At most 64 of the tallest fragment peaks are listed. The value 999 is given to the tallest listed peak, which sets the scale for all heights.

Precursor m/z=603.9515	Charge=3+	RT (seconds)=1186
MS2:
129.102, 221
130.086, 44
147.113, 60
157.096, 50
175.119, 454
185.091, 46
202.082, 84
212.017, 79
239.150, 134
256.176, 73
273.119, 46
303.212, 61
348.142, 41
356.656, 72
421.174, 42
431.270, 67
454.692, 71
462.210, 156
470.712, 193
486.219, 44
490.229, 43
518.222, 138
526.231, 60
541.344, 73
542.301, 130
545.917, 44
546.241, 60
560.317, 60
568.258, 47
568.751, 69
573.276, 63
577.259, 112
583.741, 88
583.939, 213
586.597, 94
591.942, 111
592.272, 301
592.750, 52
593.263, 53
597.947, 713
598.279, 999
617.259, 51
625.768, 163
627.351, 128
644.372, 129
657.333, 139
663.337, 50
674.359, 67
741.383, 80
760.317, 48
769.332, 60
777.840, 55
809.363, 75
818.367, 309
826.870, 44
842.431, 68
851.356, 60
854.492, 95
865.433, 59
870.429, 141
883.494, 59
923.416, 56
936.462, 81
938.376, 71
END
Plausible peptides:
- VRELENEVENEQKR, carrying a calcium ion in place of two protons (+37.947 Da) at an undetermined site (confidence 90%)
Observed mass: 1808.833 Da
Peaks accounted for: 175.119: y1, 239.150: b2-NH3, 256.176: b2, 303.212: y2, 421.174: y6++, 431.270: y3, 470.712: y7++, 486.219: int(ELEN), 526.231: y8-H2O++, 542.301: y4-H2O, 560.317: y4, 568.751: b9++, 583.741: y9-NH3++, 597.947: parent-H2O+++, 598.279: parent-NH3+++, 617.259: b10-NH3++, 625.768: b10++, 627.351: b5, 657.333: y5-NH3, 674.359: y5, 741.383: b6, 769.332: y12-NH3++, 777.840: y12++, 809.363: b13-H2O++, 818.367: b13++, 842.431: a7, 870.429: b7

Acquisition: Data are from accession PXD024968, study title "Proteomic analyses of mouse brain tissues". Taxon: Mus musculus. The digest was prepared with trypsin. Fragmentation by HCD; spectra measured on Q Exactive HF.